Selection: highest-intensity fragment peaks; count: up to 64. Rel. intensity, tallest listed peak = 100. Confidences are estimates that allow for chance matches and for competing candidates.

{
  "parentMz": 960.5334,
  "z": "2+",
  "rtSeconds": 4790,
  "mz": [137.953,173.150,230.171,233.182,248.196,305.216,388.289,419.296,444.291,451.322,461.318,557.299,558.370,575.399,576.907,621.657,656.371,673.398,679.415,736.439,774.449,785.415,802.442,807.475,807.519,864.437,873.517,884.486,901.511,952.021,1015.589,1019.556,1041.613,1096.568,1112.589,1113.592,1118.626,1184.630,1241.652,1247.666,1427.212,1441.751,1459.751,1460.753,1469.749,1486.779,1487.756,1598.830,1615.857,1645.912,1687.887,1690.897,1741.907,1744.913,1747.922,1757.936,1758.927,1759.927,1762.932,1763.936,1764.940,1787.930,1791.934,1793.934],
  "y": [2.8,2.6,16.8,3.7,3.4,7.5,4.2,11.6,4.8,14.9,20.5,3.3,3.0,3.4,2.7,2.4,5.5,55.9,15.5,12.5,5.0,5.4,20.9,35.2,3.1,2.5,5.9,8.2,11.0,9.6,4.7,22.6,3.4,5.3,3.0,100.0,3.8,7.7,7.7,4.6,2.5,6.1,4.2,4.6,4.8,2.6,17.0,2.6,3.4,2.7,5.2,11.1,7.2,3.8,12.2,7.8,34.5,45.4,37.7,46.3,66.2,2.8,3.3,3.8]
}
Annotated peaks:
y1	451.32
y3	679.42
y4	736.44
y5	807.48
y7	1019.56
y8	1118.63
y9	1247.67
y11	1459.75
b1	461.32
b2	558.37
b3	673.40
b4	802.44
b5	901.51
b7	1113.59
b7++	557.30
b8	1184.63
b9	1241.65
b11	1469.75
y11-H2O	1441.75
b3-NH3	656.37
b4-NH3	785.42
b5-NH3	884.49
b7-NH3	1096.57
a4	774.45
a5	873.52
precursor-NH3++	952.02
intact tag	305.22
y11 isotope	1460.75
Putative IDs:
  (+304.21)-RPDEVPDAGPMK(+304.21), 0.99
Mass error: +4.7 ppm; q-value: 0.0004; Protein: Isoform 3 of Neuroplastin (Nptn, P97300-3); Measured neutral mass: 1919.052 Da; Order not shown by the fragments: P6-D7, P10-M11

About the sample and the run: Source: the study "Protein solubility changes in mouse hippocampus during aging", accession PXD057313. Taxonomy: Mus musculus. Conditions of this sample: run type: fraction series; material: hippocampus; fraction: 34. Protease: trypsin. The fragmentation method was HCD, and the measurements were made on Orbitrap Exploris 480.